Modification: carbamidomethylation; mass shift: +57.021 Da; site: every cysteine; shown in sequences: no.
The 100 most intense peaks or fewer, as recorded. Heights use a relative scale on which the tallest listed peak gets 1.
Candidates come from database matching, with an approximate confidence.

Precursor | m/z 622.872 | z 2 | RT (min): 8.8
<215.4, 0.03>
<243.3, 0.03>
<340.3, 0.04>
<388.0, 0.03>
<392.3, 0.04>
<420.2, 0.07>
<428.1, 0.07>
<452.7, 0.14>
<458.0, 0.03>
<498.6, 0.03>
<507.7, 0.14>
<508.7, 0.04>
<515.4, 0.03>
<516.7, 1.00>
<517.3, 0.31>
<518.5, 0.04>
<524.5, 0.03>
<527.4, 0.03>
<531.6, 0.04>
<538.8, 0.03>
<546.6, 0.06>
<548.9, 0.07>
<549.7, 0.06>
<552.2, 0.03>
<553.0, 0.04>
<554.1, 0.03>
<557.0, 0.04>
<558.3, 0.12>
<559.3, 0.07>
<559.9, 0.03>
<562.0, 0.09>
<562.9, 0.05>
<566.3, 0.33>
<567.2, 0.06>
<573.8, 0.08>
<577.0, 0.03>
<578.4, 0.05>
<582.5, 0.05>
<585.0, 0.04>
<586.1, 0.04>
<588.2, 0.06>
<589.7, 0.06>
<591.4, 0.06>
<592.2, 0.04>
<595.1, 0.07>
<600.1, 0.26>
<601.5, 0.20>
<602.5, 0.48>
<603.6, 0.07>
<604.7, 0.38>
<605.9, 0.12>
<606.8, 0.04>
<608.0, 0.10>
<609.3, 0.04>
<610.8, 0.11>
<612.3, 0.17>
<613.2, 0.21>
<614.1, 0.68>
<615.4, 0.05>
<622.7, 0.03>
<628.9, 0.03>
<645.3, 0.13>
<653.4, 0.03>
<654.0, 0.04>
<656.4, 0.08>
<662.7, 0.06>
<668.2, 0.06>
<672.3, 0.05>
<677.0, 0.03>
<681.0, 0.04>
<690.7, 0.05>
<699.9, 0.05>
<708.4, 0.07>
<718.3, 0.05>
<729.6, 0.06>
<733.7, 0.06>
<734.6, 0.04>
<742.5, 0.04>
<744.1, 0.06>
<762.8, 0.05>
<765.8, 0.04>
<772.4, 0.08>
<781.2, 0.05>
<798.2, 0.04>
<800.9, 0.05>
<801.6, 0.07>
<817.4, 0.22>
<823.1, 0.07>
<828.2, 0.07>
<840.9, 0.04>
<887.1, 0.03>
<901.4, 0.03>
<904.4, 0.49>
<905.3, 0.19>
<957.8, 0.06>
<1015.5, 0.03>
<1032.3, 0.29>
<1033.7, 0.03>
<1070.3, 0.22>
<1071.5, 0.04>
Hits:
- IVKSGDASLAKR: 0.99
Molecular formula: C53H97N17O17
Explained intensity: 41%
Cleavages seen: 6 of 11
Protein match: Iron-regulated ABC transporter ATPase subunit SufC (C8U37_1126, A0A2T5IIU6)
Position in protein: 224-235
Protein's organism: Trichococcus patagoniensis
Precursor neutral mass: 1243.729 Da
Marked peaks: 428.1 (b4); 452.7 (y9(2+)); 507.7 (y10-H2O(2+)); 516.7 (y10(2+)); 566.3 (y11(2+)); 600.1 (b6); 614.1 (precursor-H2O(2+)); 645.3 (y6); 817.4 (y8); 904.4 (y9); 905.3 (y9+i); 1032.3 (y10); 1070.3 (b11)

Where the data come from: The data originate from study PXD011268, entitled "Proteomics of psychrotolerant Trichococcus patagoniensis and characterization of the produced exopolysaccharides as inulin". Source species: Trichococcus patagoniensis. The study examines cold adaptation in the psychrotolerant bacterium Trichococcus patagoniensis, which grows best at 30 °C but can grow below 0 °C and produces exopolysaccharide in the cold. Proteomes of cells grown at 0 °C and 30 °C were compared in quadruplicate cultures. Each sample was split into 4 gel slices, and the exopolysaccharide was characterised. Experimental condition: strain: DSM 18806T; material: cells; treatment: growth at 0 °C; extract: French press lysate, in-gel tryptic digest; fraction: gel slice d. Peptides were produced with trypsin as the protease. MS instrument: LTQ Orbitrap | fragmentation: CID. Fragments were measured at unit resolution, so match them within 0.5 m/z.